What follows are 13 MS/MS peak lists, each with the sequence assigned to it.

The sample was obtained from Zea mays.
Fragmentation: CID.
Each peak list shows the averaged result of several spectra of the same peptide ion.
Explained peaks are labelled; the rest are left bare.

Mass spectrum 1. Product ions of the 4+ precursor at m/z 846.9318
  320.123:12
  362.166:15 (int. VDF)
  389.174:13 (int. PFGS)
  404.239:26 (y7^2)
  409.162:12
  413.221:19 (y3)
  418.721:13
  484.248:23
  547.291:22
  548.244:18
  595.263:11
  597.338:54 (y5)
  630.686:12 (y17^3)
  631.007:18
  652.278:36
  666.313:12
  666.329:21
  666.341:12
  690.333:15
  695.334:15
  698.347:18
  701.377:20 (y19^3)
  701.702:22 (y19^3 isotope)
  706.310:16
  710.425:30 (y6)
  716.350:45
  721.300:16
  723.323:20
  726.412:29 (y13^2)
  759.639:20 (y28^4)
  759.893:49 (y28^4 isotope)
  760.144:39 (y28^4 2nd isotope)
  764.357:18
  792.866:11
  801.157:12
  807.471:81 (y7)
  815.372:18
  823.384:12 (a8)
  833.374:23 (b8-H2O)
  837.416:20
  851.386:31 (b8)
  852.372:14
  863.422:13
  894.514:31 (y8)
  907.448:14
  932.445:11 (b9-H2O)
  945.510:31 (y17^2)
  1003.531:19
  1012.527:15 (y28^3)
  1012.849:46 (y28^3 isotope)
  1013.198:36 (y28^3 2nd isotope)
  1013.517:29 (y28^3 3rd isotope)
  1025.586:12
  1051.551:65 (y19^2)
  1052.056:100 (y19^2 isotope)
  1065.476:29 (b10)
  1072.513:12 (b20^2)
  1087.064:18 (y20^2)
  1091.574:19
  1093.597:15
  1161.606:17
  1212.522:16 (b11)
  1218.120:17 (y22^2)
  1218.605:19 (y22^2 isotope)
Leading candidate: EGYPFGSLVDFAPDPFGHPIFSLSPLAIHTR
Confidence: 90%

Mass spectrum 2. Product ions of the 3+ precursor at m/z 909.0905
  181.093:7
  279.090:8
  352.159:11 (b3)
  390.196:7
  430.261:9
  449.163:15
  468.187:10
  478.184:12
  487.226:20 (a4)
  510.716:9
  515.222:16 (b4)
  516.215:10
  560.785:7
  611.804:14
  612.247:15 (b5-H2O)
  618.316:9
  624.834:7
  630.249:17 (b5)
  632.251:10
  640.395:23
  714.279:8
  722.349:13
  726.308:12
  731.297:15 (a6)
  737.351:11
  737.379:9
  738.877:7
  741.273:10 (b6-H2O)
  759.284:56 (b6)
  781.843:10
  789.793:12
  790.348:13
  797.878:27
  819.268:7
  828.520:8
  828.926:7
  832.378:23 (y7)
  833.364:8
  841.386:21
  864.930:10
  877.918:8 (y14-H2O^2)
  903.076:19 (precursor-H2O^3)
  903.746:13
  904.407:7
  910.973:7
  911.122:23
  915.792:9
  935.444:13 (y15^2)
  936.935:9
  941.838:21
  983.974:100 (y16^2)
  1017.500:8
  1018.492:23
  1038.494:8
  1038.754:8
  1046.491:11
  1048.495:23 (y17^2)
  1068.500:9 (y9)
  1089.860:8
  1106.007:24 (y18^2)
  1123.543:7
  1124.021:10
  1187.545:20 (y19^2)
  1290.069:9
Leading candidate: FGFYDEPPEWIYIHVVGEEQDR
Confidence: 90%

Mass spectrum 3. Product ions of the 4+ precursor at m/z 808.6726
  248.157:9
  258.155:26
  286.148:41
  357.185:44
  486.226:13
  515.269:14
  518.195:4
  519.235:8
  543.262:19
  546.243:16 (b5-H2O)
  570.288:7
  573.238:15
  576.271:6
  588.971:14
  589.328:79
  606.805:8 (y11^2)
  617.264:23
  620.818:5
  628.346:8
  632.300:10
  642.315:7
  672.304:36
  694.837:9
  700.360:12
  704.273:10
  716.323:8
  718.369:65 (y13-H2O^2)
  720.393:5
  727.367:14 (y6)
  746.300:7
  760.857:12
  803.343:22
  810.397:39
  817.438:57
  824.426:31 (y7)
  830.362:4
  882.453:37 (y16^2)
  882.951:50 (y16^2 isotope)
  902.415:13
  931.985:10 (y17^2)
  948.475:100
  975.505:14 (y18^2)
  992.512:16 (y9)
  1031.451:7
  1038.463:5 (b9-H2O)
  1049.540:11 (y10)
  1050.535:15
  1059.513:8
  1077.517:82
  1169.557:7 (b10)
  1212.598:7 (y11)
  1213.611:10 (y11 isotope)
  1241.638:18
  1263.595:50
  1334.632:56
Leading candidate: ELGTYLYESLLSVPNVQIYGPAPSQTVHR
Confidence: 90%

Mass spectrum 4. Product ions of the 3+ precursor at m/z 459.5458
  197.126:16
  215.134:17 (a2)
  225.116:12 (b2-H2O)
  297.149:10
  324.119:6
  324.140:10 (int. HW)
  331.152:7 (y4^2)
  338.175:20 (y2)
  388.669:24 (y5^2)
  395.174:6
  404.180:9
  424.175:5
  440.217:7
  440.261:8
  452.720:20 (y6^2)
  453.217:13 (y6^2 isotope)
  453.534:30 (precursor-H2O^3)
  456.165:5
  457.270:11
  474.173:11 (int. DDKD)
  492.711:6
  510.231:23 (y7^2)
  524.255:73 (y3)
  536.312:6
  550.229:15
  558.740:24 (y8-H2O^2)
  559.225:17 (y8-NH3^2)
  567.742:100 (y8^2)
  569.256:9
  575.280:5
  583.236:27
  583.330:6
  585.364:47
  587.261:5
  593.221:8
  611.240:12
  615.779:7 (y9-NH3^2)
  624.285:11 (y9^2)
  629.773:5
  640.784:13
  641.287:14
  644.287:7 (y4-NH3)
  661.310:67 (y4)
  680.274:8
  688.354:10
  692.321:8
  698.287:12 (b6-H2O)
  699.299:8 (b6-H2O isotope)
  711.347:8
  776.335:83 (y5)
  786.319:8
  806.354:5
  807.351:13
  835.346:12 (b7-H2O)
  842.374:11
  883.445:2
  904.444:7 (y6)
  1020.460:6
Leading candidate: EIDDKDHWYR
Confidence: 99%

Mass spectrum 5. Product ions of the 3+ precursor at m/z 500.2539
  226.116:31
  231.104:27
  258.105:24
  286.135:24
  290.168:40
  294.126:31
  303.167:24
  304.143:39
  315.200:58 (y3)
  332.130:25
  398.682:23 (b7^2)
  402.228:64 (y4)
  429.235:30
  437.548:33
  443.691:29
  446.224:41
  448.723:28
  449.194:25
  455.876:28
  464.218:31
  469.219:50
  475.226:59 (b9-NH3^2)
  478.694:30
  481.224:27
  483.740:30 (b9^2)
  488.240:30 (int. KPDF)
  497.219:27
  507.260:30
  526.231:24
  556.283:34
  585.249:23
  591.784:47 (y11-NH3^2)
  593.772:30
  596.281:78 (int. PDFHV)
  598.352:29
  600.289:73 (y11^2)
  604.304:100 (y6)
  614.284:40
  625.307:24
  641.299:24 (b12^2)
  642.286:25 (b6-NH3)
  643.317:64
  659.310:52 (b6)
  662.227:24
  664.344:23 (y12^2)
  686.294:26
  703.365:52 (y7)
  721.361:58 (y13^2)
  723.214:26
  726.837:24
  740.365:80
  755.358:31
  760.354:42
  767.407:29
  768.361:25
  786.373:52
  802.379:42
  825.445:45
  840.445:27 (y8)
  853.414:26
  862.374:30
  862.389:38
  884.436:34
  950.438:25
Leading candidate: GNKPDFHVAMSPAK
Confidence: 99%

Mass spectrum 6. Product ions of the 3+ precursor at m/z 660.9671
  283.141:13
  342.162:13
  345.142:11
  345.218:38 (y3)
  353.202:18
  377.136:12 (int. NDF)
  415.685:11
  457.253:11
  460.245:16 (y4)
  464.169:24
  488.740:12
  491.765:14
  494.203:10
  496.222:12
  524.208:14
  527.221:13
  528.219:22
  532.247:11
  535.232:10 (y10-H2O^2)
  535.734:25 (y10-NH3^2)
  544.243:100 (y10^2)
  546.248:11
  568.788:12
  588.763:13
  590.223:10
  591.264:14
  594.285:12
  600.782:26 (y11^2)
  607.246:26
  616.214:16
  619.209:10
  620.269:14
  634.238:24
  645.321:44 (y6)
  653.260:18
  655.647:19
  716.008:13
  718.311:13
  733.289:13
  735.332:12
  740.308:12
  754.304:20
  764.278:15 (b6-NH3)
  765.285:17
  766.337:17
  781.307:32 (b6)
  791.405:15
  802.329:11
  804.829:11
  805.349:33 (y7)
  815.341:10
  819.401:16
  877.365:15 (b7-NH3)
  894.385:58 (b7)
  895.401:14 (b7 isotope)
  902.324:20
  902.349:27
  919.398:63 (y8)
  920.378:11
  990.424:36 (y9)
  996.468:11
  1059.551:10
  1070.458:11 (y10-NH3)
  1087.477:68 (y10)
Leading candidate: FQNDFELPANC[Carbamidomethyl]NADGIR
Confidence: 99%

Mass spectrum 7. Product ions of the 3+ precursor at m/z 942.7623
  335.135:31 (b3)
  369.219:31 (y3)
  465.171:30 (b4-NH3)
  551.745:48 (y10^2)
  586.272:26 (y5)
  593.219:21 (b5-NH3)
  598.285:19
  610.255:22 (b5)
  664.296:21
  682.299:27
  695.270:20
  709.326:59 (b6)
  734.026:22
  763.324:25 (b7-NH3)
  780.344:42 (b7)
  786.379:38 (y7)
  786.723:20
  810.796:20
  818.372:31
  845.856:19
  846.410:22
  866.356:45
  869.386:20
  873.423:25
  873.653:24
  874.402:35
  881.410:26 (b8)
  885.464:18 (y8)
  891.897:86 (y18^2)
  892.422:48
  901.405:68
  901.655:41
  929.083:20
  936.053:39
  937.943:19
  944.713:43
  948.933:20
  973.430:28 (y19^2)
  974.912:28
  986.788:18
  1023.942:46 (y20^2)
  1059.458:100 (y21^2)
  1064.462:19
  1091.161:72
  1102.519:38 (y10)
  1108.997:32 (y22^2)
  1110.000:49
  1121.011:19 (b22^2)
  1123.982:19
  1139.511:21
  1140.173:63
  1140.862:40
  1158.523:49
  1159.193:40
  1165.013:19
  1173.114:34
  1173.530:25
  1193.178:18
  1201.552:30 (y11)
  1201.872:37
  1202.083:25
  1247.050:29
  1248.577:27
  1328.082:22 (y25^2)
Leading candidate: GNYFQVATYGESHGGGVGC[Carbamidomethyl]VISGC[Carbamidomethyl]PPR
Confidence: 99%

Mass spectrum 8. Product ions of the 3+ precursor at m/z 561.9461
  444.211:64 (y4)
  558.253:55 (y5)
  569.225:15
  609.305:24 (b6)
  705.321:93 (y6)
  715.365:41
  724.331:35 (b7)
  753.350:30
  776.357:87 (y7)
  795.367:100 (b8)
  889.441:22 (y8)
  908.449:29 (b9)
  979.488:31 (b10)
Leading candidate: GHFGPIN[Deamidated]ALAFNPDGR
Confidence: 90%

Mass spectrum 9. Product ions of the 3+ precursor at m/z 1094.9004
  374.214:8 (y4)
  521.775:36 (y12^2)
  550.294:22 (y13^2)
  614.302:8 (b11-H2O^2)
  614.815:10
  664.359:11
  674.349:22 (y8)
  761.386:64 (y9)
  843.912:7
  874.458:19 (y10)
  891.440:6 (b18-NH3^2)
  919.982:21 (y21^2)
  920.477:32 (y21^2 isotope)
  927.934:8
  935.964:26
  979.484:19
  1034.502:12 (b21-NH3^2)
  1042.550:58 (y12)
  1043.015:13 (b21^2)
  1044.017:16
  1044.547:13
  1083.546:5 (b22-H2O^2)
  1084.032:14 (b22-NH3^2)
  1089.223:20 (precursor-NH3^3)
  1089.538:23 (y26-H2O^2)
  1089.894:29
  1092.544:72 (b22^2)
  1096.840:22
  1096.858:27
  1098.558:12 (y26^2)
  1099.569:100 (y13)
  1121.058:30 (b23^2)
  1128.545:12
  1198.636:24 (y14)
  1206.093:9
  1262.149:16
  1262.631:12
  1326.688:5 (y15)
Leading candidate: FFTQLEALHGTGAAPASVASQVGPAISGGVSGAAR
Confidence: 90%

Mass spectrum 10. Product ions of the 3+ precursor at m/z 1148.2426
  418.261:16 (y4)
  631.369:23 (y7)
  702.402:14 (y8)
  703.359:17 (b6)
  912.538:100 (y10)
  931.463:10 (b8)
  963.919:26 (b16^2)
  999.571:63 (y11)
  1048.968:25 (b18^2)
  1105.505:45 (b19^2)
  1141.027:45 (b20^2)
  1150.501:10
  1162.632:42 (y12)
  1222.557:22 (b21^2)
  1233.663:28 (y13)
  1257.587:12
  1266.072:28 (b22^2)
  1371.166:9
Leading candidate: FEVDLVEVC[Carbamidomethyl]HPNNC[Carbamidomethyl]NVGLLAYSPLAGGVLTGK
Confidence: 90%

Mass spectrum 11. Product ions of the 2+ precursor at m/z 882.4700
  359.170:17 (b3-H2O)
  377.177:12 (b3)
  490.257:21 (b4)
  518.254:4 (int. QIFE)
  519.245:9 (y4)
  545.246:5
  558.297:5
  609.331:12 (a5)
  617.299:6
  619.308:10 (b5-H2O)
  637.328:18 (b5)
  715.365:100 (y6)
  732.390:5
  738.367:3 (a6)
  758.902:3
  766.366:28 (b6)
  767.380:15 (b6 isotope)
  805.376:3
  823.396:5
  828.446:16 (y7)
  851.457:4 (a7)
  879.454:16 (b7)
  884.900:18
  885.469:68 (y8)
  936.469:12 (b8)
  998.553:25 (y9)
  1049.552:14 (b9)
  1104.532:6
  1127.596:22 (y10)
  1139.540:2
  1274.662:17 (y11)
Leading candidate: FTQIFEIGIPVQSER
Confidence: 99%

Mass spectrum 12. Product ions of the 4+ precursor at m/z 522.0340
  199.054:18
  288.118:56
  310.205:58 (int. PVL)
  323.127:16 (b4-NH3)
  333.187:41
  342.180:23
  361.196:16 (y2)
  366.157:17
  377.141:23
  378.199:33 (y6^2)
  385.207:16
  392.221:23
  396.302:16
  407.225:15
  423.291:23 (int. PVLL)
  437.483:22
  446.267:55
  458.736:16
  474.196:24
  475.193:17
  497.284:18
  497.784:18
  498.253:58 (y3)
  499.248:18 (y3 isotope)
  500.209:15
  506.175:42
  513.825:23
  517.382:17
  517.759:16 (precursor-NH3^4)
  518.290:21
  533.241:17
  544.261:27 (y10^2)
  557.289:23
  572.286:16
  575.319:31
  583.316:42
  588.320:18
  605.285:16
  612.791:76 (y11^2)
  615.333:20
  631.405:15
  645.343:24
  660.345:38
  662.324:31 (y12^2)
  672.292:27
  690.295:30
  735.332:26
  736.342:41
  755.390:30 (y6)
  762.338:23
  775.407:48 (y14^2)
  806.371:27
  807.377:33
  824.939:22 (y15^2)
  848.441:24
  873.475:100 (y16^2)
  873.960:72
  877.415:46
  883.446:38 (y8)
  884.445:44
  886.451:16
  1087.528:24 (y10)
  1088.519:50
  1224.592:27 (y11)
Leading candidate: GQGPPVLLVHGFGASVAHWR
Confidence: 99%

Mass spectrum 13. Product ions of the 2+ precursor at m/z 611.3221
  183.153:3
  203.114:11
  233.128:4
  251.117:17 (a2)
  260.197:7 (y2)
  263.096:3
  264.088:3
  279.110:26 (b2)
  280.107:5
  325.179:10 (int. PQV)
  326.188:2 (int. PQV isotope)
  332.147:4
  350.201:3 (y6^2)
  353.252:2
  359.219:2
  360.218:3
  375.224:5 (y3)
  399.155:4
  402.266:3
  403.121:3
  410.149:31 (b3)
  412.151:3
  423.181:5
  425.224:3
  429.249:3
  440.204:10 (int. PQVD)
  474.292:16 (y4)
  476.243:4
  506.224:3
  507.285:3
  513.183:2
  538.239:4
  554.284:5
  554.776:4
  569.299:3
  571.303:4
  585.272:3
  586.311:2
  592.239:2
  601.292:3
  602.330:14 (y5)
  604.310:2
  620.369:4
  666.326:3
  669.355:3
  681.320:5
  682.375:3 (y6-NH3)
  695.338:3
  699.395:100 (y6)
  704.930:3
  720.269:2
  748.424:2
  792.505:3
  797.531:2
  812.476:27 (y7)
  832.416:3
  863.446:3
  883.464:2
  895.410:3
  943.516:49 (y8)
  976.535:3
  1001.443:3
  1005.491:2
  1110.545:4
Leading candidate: FMMLPQVDLK
Confidence: 99%